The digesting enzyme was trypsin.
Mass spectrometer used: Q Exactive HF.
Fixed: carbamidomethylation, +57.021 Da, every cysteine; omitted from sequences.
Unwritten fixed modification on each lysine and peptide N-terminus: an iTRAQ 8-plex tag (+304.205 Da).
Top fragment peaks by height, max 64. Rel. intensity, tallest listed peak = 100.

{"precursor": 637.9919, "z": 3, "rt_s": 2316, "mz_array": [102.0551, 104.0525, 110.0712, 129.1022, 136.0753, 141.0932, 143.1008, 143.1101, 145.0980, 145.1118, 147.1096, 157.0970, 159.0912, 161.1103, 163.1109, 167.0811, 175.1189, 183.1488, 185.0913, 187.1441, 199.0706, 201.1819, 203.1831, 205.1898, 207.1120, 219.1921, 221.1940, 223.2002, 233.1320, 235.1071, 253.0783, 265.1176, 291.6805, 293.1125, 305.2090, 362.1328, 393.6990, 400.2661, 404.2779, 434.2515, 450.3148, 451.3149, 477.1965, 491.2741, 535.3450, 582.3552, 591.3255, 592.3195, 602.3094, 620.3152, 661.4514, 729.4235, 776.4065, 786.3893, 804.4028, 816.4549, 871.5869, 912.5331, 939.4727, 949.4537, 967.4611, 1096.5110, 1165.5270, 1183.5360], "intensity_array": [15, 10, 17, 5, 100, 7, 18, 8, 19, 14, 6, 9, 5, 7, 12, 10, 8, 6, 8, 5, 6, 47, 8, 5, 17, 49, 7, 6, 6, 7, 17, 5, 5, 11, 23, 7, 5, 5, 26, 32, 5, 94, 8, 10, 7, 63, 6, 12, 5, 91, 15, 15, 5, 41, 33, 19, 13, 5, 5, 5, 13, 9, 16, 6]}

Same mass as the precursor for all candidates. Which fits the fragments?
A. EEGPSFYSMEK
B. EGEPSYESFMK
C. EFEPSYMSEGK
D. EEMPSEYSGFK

B: EGEPSYESFMK.

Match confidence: 99%
Interpreted peaks: immonium Y (136.0753); y1+ (451.3149); b3+ (620.3152); y2+ (582.3552); b5-H2O+ (786.3893); b5+ (804.4028); b1+ (434.2515); whole tag (305.2090); y4+ (816.4549); internal SF-CO (207.1120); b8-H2O+ (1165.5270); y3+ (729.4235); immonium E (102.0551); b6+ (967.4611); a3+ (592.3195); internal YE (293.1125); b2+ (491.2741); immonium M (104.0525); internal PS-H2O (167.0811); b7+ (1096.5110); internal PS-CO (157.0970); internal EPSY (477.1965); internal PS (185.0913); internal SF (235.1071); b8+ (1183.5360); y2++ (291.6805); a6+ (939.4727); b6-H2O+ (949.4537); a5+ (776.4065); internal YE-CO (265.1176); b3-H2O+ (602.3094)